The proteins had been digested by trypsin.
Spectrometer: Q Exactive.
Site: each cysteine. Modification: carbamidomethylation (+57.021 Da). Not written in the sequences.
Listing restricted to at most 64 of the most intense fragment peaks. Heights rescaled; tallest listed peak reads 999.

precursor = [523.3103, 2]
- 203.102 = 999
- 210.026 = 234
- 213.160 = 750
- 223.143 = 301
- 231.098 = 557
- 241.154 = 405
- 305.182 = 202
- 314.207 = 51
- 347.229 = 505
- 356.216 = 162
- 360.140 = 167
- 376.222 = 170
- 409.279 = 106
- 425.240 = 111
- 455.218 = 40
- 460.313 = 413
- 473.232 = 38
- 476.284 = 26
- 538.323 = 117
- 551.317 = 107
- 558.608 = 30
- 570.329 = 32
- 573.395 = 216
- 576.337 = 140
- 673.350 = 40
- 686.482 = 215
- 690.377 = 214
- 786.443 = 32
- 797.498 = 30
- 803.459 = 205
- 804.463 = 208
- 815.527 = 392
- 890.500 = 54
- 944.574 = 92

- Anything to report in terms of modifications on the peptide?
  No modifications to list.

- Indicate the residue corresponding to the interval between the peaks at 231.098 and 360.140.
  The two peaks differ by 129.042; this matches glutamate (E), residue mass 129.043.

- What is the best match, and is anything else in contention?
  1) TEELIISLK, 99%

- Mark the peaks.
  {"a2": 203.102, "b2": 231.098, "int IIS": 314.207, "y3": 347.229, "int ELI": 356.216, "b3": 360.140, "b4-18": 455.218, "y4": 460.313, "y5": 573.395, "y6": 686.482, "y7": 815.527, "y8": 944.574}

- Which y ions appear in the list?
  y3, y4, y5, y6, y7 and y8.

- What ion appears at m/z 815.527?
  m/z 815.527 is labelled y7, which refers to the last 7 residues (ELIISLK), charge 1+.